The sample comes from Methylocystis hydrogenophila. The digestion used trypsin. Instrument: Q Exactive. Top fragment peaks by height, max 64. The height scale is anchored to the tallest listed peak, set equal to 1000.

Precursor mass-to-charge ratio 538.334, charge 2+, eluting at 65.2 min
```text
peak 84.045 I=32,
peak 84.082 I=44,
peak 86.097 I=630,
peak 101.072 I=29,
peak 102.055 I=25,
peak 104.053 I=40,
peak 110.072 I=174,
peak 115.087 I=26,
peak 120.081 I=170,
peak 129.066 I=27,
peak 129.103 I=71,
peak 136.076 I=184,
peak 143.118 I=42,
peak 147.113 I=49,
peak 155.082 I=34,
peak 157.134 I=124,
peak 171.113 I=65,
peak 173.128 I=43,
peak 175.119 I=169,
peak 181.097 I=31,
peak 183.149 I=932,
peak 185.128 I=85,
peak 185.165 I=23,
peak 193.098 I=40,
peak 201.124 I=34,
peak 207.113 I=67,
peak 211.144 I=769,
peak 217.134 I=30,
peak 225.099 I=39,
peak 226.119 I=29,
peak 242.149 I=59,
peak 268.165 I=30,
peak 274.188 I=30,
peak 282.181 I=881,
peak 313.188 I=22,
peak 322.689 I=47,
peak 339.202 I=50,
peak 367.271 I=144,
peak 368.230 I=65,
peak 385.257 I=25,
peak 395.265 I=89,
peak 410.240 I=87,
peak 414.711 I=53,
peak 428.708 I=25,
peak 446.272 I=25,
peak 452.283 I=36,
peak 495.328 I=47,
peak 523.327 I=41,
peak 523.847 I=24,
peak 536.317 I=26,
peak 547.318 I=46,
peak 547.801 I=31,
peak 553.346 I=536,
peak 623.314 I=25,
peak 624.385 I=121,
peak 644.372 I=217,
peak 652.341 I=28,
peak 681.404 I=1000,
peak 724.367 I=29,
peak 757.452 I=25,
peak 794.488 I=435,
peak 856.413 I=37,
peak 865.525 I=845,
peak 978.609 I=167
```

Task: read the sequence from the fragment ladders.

The precursor ion (m/z 538.334, charge 2+) has a neutral mass of 1074.653 Da.

Starting from water plus a proton (19.018), the y series reads from the C-terminus:
y1 175.119: +156.101 = R
y3 385.257: +210.138 = maybe L/I + P; order not shown
y5 553.346: +168.089 = maybe A + P; order not shown
y6 624.385: +71.039 = A
y7 681.404: +57.019 = G
y8 794.488: +113.084 = L/I
y9 865.525: +71.037 = A
y10 978.609: +113.084 = L/I
The gap from the last y ion to the whole peptide (MH+) is 97.05, which corresponds to P

b ladder, starting at 1.007 for a proton, read from the N-terminus:
b2 211.144: +210.137 = maybe L/I + P; order not shown
b3 282.181: +71.037 = A
b4 395.265: +113.084 = L/I
b5 452.283: +57.018 = G
b6 523.327: +71.044 = A

Reading, N- to C-terminus: PLALGA<gap 168.089><gap 210.138>R (unresolved stretches are given as masses). L stands for leucine or isoleucine, which have the same mass.

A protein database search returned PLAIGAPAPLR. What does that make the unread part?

168.089: PA, 168.090 by calculation
210.138: PL, 210.137 by calculation
Its calculated mass is 1074.655 Da, and the precursor gives 1074.653.

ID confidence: 99%
Assignments: 175.119 = y1 | 385.257 = y3 | 553.346 = y5 | 624.385 = y6 | 681.404 = y7 | 794.488 = y8 | 865.525 = y9 | 978.609 = y10 | 211.144 = b2 | 282.181 = b3 | 395.265 = b4 | 452.283 = b5 | 523.327 = b6 | 368.230 = y3-NH3 | 536.317 = y5-NH3 | 183.149 = a2 | 367.271 = a4 | 495.328 = a6 | 101.072 = GA-CO internal | 129.066 = GA internal | 143.118 = IG-CO internal | 157.134 = LA-CO internal | 171.113 = IG internal | 185.128 = LA internal | 226.119 = GAP internal | 242.149 = AIG internal | 313.188 = AIGA internal | 339.202 = IGAP internal | 86.097 = immonium L/I